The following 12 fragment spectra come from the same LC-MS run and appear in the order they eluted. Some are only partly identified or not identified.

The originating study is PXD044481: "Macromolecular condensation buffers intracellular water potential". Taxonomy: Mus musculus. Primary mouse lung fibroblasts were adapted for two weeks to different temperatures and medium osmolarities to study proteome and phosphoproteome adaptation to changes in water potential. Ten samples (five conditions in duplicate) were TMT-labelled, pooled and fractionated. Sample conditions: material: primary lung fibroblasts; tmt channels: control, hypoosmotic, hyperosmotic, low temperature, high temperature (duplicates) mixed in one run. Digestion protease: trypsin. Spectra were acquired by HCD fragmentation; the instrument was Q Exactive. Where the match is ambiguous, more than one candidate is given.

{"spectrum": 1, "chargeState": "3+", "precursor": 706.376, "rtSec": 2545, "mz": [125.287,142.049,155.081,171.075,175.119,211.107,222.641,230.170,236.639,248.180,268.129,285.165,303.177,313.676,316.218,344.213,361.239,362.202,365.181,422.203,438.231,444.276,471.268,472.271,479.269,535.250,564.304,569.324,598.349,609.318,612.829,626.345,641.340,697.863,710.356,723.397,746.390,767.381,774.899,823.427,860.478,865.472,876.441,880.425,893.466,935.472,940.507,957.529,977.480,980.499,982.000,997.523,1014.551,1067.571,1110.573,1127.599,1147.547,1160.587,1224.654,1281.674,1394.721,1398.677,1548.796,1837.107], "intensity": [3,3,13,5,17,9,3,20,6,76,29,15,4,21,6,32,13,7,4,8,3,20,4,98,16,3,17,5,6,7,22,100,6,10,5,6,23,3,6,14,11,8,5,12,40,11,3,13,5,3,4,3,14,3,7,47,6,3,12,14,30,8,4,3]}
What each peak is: none
Candidate sequences: unidentified

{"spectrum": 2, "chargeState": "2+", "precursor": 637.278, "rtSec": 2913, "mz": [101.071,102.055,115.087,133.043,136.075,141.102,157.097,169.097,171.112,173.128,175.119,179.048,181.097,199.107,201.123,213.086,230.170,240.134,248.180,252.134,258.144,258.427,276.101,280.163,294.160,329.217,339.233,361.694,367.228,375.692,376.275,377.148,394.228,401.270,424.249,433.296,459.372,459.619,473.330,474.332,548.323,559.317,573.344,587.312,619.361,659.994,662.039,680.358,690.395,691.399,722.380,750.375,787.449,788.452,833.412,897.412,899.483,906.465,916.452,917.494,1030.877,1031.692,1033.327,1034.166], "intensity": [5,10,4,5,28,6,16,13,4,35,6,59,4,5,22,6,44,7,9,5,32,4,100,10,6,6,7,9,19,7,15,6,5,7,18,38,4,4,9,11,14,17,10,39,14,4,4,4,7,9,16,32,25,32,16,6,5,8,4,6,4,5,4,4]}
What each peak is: 179.05 [y1 +C[+57.0215]] | 276.10 [y2 +P] | 377.15 [y3 +T] | 367.23 [b1 +[+229.1629]-H] | 424.25 [b2 +G] | 587.31 [b3 +Y] | 750.38 [b4 +Y] | 375.69 [b4^2] | 897.41 [b5 +M[+15.9949]] | 833.41 [b5-CH4SO] | 339.23 [a1] | 559.32 [a3] | 722.38 [a4] | 133.04 [imm C(cam)] | 136.08 [imm Y] | 230.17 [tag ion]
Candidate sequences:
#1 [+229.1629]-HGYYM[+15.9949]TPC[+57.0215] [99%]

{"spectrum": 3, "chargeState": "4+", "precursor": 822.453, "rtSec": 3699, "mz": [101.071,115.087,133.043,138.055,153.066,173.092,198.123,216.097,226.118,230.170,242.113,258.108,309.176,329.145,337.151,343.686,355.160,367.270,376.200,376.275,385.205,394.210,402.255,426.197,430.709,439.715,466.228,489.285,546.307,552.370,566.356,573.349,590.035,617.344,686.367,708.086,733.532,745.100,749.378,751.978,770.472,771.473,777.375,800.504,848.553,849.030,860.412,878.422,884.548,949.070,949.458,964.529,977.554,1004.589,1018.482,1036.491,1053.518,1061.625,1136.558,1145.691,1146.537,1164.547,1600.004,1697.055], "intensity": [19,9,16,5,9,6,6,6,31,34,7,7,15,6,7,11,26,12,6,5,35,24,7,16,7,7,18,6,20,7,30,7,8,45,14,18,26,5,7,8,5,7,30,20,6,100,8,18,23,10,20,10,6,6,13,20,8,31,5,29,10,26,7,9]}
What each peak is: 376.28 [y1 +K[+229.1629]] | 733.53 [y2 +K[+229.1629]] | 367.27 [y2^2] | 848.55 [y3 +D] | 1145.69 [y6 +PAE] | 573.35 [y6^2] | 751.98 [y7^2 +K[+229.1629]] | 1600.00 [y8 +P] | 800.50 [y8^2] | 1697.06 [y9 +P] | 849.03 [y9^2] | 566.36 [y9^3] | 884.55 [y10^2 +A] | 590.04 [y10^3] | 949.07 [y11^2 +E] | 1061.63 [y13^2 +PQ] | 708.09 [y13^3] | 402.26 [b2 +[+229.1629]-AT] | 489.29 [b3 +S] | 546.31 [b4 +G] | 617.34 [b5 +A] | 777.38 [b6 +C[+57.0215]] | 878.42 [b7 +T] | 949.46 [b8 +A] | 1036.49 [b9 +S] | 1164.55 [b10 +Q] | 1004.59 [y12-NH3^2] | 860.41 [b7-H2O] | 1018.48 [b9-H2O] | 1146.54 [b10-H2O] | 749.38 [a6] | 1136.56 [a10] | 173.09 [internal TA] | 198.12 [internal QP-CO] | 216.10 [internal SQ] | 226.12 [internal QP] | 258.11 [internal QE] | 329.15 [internal QEA] | 337.15 [internal PQE-H2O] | 355.16 [internal PQE] | 426.20 [internal PQEA] | 552.37 [internal PPK[+229.1629]] | 101.07 [imm Q] | 133.04 [imm C(cam)] | 230.17 [tag ion]
Candidate sequences:
#1 [+229.1629]-ATSGAC[+57.0215]TASQPQEAPPK[+229.1629]PAEDK[+229.1629]K[+229.1629] picked at isotope +1 [99%]

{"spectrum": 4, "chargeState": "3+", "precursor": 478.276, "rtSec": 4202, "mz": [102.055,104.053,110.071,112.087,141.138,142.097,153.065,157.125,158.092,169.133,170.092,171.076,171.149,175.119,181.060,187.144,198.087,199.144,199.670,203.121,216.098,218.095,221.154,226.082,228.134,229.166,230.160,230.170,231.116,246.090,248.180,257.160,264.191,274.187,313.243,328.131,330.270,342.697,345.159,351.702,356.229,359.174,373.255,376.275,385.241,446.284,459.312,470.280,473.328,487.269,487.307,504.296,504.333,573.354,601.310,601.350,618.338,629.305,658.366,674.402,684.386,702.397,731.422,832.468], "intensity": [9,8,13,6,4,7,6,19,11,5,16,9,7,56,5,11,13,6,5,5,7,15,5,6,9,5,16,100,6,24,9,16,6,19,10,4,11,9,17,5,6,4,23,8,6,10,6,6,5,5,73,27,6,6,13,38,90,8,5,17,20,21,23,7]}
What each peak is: 175.12 [y1 +R] | 274.19 [y2 +V] | 373.26 [y3 +V] | 504.30 [y4 +M] | 618.34 [y5 +N] | 731.42 [y6 +L] | 832.47 [y7 +T] | 487.31 [b2 +K[+229.1629]E] | 601.35 [b3 +N] | 702.40 [b4 +T] | 351.70 [b4^2] | 158.09 [y1-NH3] | 257.16 [y2-NH3] | 356.23 [y3-NH3] | 487.27 [y4-NH3] | 601.31 [y5-NH3] | 470.28 [b2-NH3] | 684.39 [b4-H2O] | 342.70 [b4-H2O^2] | 330.27 [a1] | 459.31 [a2] | 573.35 [a3] | 674.40 [a4] | 171.15 [internal VV-CO] | 198.09 [internal NT-H2O] | 199.14 [internal VV] | 203.12 [internal MV-CO] | 216.10 [internal NT] | 218.10 [internal NM-CO] | 228.13 [internal LN] | 231.12 [internal MV] | 246.09 [internal NM] | 345.16 [internal NMV] | 359.17 [internal LNM] | 102.06 [imm E] | 104.05 [imm M] | 112.09 [imm R-NH3] | 230.17 [tag ion]
Candidate sequences:
#1 K[+229.1629]ENTLNMVVR [90%]
#2 [+229.1629]-KENTLNMVVR [5%]

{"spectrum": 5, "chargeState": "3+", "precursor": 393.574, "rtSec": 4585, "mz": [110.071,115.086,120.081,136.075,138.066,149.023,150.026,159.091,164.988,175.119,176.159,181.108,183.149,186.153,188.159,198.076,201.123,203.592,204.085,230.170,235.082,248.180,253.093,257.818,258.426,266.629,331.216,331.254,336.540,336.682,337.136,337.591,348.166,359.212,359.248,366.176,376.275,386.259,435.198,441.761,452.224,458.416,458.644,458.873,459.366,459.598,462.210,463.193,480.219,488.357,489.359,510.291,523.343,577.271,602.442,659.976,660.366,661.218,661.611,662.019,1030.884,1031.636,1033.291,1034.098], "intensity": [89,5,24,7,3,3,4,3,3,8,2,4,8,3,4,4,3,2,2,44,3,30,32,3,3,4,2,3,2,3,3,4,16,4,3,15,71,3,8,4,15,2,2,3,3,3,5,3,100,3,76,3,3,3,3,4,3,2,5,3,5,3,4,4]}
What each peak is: 376.28 [y1 +K[+229.1629]] | 489.36 [y2 +I] | 602.44 [y3 +L] | 253.09 [b2 +HD] | 366.18 [b3 +L] | 480.22 [b4 +N] | 577.27 [b5 +P] | 359.25 [y1-NH3] | 235.08 [b2-H2O] | 348.17 [b3-H2O] | 462.21 [b4-H2O] | 463.19 [b4-NH3] | 452.22 [a4] | 110.07 [imm H] | 230.17 [tag ion]
Candidate sequences:
#1 HDLNPLIK[+229.1629] [99%]

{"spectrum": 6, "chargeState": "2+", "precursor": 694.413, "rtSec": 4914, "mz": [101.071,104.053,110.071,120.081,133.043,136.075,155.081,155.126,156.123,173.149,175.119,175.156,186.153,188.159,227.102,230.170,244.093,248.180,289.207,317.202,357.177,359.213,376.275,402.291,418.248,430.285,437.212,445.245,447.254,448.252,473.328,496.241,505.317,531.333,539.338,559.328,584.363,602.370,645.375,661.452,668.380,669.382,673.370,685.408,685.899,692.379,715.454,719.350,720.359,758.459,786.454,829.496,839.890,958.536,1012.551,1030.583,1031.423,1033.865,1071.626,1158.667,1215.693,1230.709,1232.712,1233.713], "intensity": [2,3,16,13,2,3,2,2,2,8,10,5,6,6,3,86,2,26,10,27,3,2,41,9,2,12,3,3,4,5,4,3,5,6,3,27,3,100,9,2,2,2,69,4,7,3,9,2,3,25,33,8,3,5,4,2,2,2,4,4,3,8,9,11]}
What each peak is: 376.28 [y1 +K[+229.1629]] | 505.32 [y2 +E] | 602.37 [y3 +P] | 715.45 [y4 +I] | 829.50 [y5 +N] | 958.54 [y6 +E] | 1071.63 [y7 +L] | 317.20 [b1 +[+229.1629]-S] | 430.29 [b2 +L] | 559.33 [b3 +E] | 673.37 [b4 +N] | 786.45 [b5 +I] | 1012.55 [b7 +PE] | 584.36 [y3-H2O] | 289.21 [a1] | 402.29 [a2] | 531.33 [a3] | 645.38 [a4] | 758.46 [a5] | 685.41 [precursor-H2O^2] | 685.90 [precursor-NH3^2] | 227.10 [internal PE] | 244.09 [internal EN] | 357.18 [internal LEN] | 230.17 [tag ion]
Candidate sequences:
#1 [+229.1629]-SLENIPEK[+229.1629] [99%]

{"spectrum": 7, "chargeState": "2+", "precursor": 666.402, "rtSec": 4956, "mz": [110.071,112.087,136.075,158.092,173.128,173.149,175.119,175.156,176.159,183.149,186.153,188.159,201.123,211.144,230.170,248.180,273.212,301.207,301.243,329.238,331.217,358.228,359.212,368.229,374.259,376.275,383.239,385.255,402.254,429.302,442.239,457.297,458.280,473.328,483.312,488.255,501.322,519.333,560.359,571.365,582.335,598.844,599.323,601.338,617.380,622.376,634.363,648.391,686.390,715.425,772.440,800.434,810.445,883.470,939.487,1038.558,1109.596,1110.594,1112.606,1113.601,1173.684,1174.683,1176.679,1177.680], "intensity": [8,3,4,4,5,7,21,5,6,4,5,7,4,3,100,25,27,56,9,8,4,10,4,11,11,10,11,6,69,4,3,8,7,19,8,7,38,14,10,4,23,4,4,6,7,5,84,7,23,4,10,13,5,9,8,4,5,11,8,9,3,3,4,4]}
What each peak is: 376.28 [y1 +K[+229.1629]] | 560.36 [y3 +PS] | 617.38 [y4 +G] | 359.21 [b1 +[+229.1629]-E] | 488.26 [b2 +E] | 601.34 [b3 +L] | 331.22 [a1] | 230.17 [tag ion]
Candidate sequences:
#1 [+229.1629]-EELLGPSK[+229.1629] picked at isotope +1 [75%]
#2 [+229.1629]-EVIDK[+229.1629]NR [10%]

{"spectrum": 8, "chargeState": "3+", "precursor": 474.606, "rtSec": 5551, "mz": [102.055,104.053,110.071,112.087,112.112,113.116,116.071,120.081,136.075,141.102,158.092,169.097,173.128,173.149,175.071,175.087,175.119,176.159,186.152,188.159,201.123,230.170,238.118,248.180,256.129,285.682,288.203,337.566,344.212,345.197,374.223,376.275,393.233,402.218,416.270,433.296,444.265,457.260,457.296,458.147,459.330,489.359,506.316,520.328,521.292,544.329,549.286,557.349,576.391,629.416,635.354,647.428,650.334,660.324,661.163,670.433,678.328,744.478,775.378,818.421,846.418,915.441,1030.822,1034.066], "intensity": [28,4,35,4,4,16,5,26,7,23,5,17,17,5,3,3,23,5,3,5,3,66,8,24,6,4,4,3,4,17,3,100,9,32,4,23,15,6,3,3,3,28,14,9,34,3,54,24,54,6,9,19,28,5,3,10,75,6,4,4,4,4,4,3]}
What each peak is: 376.28 [y1 +K[+229.1629]] | 489.36 [y2 +L] | 576.39 [y3 +S] | 647.43 [y4 +A] | 744.48 [y5 +P] | 345.20 [b1 +[+229.1629]-N[+0.9840]] | 402.22 [b2 +G] | 549.29 [b3 +F] | 678.33 [b4 +E] | 775.38 [b5 +P] | 846.42 [b6 +A] | 629.42 [y4-H2O] | 660.32 [b4-H2O] | 915.44 [b7-H2O] | 374.22 [a2] | 521.29 [a3] | 650.33 [a4] | 818.42 [a6] | 141.10 [internal PA-CO] | 169.10 [internal PA] | 173.13 [internal SL-CO] | 201.12 [internal SL] | 238.12 [internal PAS-H2O] | 256.13 [internal PAS] | 102.06 [imm E] | 120.08 [imm F] | 230.17 [tag ion]
Candidate sequences:
#1 [+229.1629]-N[+0.9840]GFEPASLK[+229.1629] [99%]

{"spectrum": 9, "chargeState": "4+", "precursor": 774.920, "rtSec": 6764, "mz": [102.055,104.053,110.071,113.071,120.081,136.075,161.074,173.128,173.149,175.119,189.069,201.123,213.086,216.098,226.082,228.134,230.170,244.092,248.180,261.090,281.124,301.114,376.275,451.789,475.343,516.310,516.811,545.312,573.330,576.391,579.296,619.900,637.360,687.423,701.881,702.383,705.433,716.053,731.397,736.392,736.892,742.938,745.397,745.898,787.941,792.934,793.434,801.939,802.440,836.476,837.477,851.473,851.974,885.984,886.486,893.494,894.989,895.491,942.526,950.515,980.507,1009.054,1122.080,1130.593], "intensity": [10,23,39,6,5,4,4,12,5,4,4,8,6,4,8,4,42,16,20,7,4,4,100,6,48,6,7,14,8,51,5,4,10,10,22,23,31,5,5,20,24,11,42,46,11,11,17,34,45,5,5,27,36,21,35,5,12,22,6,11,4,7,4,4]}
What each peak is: 376.28 [y1 +K[+229.1629]] | 475.34 [y2 +V] | 576.39 [y3 +T] | 705.43 [y4 +E] | 836.48 [y5 +M] | 893.49 [y6 +G] | 950.52 [y7 +G] | 545.31 [b3 +[+229.1629]-SLD] | 451.79 [b4^2 +K[+229.1629]] | 516.31 [b5^2 +E] | 573.33 [b6^2 +N] | 637.36 [b7^2 +Q] | 701.88 [b8^2 +E] | 745.40 [b9^2 +S] | 801.94 [b10^2 +L] | 851.47 [b11^2 +V] | 894.99 [b12^2 +S] | 687.42 [y4-H2O] | 736.39 [b9-H2O^2] | 792.93 [b10-H2O^2] | 885.98 [b12-H2O^2] | 942.53 [b13-H2O^2] | 161.07 [internal GM-CO] | 173.13 [internal SL-CO] | 189.07 [internal GM] | 201.12 [internal SL] | 216.10 [internal EN-CO] | 226.08 [internal EN-H2O] | 228.13 [internal LN] | 244.09 [internal EN] | 261.09 [internal ME] | 301.11 [internal NEG] | 102.06 [imm E] | 104.05 [imm M] | 230.17 [tag ion] | 516.81 [b5^2 13C] | 702.38 [b8^2 13C] | 736.89 [b9-H2O^2 13C] | 745.90 [b9^2 13C] | 793.43 [b10-H2O^2 13C] | 802.44 [b10^2 13C] | 837.48 [y5 13C] | 851.97 [b11^2 13C] | 886.49 [b12-H2O^2 13C] | 895.49 [b12^2 13C]
Candidate sequences:
#1 [+229.1629]-SLDK[+229.1629]ENQESLVSLNEGGMETVK[+229.1629] picked at isotope +2 [90%]
#2 [+229.1629]-SLDK[+229.1629]ENQESLVSLN[+0.9840]EGGMETVK[+229.1629] picked at isotope +1 [5%]

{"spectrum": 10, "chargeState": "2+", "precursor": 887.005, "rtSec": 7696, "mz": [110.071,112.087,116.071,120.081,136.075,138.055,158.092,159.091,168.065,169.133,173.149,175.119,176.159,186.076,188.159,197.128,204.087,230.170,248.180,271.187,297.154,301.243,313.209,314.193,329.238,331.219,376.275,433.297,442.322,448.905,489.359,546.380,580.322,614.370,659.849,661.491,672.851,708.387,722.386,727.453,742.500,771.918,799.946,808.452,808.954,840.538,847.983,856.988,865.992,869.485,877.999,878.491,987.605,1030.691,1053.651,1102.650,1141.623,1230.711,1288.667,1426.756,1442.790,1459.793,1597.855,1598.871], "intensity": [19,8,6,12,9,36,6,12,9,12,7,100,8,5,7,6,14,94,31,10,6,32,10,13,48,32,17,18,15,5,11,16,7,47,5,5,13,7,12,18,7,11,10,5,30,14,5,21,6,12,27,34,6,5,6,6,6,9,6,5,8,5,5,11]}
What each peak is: 175.12 [y1 +R] | 331.22 [y2 +R] | 722.39 [y12^2] | 329.24 [b1 +[+229.1629]-V] | 442.32 [b2 +L] | 614.37 [b4 +GD] | 727.45 [b5 +L] | 840.54 [b6 +I] | 987.61 [b7 +F] | 158.09 [y1-NH3] | 313.21 [y2-H2O] | 314.19 [y2-NH3] | 301.24 [a1] | 112.09 [imm R-NH3] | 120.08 [imm F] | 230.17 [tag ion]
Candidate sequences:
#1 [+229.1629]-VLGDLIFNQPDRR picked at isotope +1 [98%]

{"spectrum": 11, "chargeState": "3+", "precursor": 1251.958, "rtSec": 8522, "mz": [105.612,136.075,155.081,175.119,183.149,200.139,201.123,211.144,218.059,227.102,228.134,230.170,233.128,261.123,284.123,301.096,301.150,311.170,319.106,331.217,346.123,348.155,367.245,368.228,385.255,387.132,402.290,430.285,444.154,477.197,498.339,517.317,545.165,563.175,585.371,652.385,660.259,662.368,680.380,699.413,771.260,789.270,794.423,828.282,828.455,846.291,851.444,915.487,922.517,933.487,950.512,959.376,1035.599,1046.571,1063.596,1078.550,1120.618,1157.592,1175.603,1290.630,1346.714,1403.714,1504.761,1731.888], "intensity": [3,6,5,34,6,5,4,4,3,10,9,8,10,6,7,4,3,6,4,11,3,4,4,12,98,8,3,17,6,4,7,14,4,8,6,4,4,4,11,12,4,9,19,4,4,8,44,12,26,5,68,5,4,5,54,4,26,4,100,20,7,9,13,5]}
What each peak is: 175.12 [y1 +R] | 385.26 [y3 +PL] | 498.34 [y4 +I] | 585.37 [y5 +S] | 699.41 [y6 +N] | 828.46 [y7 +E] | 915.49 [y8 +S] | 1078.55 [y9 +Y] | 1175.60 [y10 +P] | 1290.63 [y11 +D] | 1403.71 [y12 +L] | 1504.76 [y13 +T] | 1731.89 [y15 +NL] | 331.22 [b1 +[+229.1629]-T] | 430.29 [b2 +V] | 517.32 [b3 +S] | 680.38 [b4 +Y] | 794.42 [b5 +N] | 851.44 [b6 +G] | 950.51 [b7 +V] | 1063.60 [b8 +L] | 1120.62 [b9 +G] | 1346.71 [b11 +PE] | 367.25 [y3-H2O] | 368.23 [y3-NH3] | 1157.59 [y10-H2O] | 662.37 [b4-H2O] | 933.49 [b7-NH3] | 1046.57 [b8-NH3] | 402.29 [a2] | 652.39 [a4] | 922.52 [a7] | 1035.60 [a8] | 155.08 [internal GP] | 183.15 [internal IP-CO] | 200.14 [internal IN-CO] | 201.12 [internal SI] | 211.14 [internal IP] | 218.06 [internal C[+57.0215]G] | 227.10 [internal PE] | 228.13 [internal IN] | 233.13 [internal PY-CO] | 261.12 [internal PY] | 284.12 [internal GPE] | 301.10 [internal C[+57.0215]GT-H2O] | 319.11 [internal C[+57.0215]GT] | 346.12 [internal TED] | 348.16 [internal PYS] | 387.13 [internal PEC[+57.0215]] | 444.15 [internal GPEC[+57.0215]] | 477.20 [internal PYSE] | 136.08 [imm Y] | 230.17 [tag ion]
Candidate sequences:
#1 [+229.1629]-TVSYNGVLGPEC[+57.0215]GTEDINLTLDPYSENSIPLR picked at isotope +1 [99%]

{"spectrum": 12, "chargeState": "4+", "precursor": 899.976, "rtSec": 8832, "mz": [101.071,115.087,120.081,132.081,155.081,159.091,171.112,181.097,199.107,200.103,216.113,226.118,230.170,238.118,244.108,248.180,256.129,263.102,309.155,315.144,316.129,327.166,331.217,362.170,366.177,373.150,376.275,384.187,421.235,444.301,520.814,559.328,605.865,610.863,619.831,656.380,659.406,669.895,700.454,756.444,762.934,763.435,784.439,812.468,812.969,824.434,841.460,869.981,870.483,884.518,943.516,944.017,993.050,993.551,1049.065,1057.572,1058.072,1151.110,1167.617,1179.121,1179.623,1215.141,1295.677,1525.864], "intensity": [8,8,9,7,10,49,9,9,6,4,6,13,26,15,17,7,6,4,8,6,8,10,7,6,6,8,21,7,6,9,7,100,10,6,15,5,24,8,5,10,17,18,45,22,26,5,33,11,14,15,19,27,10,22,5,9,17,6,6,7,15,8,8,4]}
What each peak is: 376.28 [y1 +K[+229.1629]] | 659.41 [y3 +PW] | 884.52 [y5 +PQ] | 520.81 [y6^2 +R] | 605.87 [y8^2 +GL] | 669.90 [y9^2 +Q] | 762.93 [y10^2 +W] | 812.47 [y11^2 +V] | 869.98 [y12^2 +D] | 943.52 [y13^2 +F] | 993.05 [y14^2 +V] | 1057.57 [y15^2 +E] | 1179.12 [y17^2 +GW] | 331.22 [b1 +[+229.1629]-T] | 444.30 [b2 +L] | 559.33 [b3 +D] | 656.38 [b4 +P] | 784.44 [b5 +Q] | 841.46 [b6 +G] | 1167.62 [b9 +PTQ] | 1295.68 [b11 +AG] | 1049.07 [y15-NH3^2] | 824.43 [b6-NH3] | 756.44 [a5] | 155.08 [internal GP] | 171.11 [internal GL] | 181.10 [internal PT-H2O] | 199.11 [internal PT] | 200.10 [internal QA] | 216.11 [internal GW-CO] | 226.12 [internal PQ] | 238.12 [internal GPT-H2O] | 244.11 [internal GW] | 256.13 [internal GPT] | 263.10 [internal FD] | 309.16 [internal PTQ-H2O] | 315.14 [internal WQ] | 316.13 [internal WE] | 327.17 [internal PTQ] | 362.17 [internal VFD] | 373.15 [internal GWE] | 384.19 [internal QGPT] | 101.07 [imm Q] | 120.08 [imm F] | 159.09 [imm W] | 230.17 [tag ion] | 763.44 [y10^2 13C] | 812.97 [y11^2 13C] | 870.48 [y12^2 13C] | 944.02 [y13^2 13C] | 993.55 [y14^2 13C] | 1058.07 [y15^2 13C] | 1179.62 [y17^2 13C]
Candidate sequences:
#1 [+229.1629]-TLDPQGPTQAGWEVFDVWQGLRPQPWK[+229.1629] picked at isotope +2 [99%]